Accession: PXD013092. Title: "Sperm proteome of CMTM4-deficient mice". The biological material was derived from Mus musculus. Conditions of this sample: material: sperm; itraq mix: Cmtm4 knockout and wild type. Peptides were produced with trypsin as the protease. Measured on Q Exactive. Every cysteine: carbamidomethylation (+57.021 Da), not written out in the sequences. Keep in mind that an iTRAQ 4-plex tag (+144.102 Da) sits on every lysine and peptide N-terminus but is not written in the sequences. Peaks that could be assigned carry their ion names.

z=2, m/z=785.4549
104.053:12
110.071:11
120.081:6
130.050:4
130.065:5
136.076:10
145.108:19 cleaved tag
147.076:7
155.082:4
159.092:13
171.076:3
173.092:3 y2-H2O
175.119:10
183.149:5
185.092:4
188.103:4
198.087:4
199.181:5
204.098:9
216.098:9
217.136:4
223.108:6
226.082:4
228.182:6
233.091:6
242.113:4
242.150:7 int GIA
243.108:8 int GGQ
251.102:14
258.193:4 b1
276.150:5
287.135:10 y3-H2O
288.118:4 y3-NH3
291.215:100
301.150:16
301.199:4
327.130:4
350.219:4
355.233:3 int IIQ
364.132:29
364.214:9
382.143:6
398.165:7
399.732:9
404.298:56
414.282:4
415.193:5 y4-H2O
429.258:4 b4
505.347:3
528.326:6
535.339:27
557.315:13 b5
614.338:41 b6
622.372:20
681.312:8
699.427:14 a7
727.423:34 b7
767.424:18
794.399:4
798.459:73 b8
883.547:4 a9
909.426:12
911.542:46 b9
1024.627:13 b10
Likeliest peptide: IGGGQGIALIIQNTA (99%)
Elemental formula: C66[13C]3H120N19[15N]O21 | Share of listed intensity explained: 37% | Bonds covered: 8 of 14 | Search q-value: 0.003 | From protein: 3-ketoacyl-CoA thiolase, mitochondrial (Acaa2, Q8BWT1) | Residues: 383-397 | Species: Mus musculus | Observed mass: 1568.895 Da | Cleavage: one end was not made by the enzyme